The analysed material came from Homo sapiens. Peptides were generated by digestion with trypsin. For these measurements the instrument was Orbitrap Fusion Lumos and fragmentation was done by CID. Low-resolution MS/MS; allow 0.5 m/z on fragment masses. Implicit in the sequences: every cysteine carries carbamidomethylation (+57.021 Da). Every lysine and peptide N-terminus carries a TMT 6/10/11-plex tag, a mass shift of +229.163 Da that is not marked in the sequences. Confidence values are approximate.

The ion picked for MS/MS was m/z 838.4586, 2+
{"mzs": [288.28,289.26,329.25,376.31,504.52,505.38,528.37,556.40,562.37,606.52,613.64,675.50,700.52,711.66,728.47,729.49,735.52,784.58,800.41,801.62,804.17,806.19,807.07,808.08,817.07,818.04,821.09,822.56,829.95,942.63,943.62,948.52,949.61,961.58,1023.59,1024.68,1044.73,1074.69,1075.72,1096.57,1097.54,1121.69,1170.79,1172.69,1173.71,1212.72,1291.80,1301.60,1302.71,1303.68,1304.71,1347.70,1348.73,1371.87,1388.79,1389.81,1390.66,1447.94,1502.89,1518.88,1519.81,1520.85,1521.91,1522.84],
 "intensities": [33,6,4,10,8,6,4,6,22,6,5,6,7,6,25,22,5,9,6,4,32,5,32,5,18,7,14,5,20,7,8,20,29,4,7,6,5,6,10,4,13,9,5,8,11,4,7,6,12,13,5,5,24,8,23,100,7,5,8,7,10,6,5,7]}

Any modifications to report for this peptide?
Negative.

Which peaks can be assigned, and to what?
288.28	y2
948.52	y8
1347.70	y13
329.25	b1
556.40	b4
728.47	b6
942.63	b8
1172.69	b10
1388.79	b12
528.37	a4
700.52	a6

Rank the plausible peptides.
VGGLGDTITETDLR (high)

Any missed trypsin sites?
Count: 0.

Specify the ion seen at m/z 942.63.
The ion b8 accounts for m/z 942.63: the first 8 residues (VGGLGDTI), charge 1+.

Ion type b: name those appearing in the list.
b1, b4, b6, b8, b10 and b12.

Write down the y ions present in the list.
y2, y8 and y13.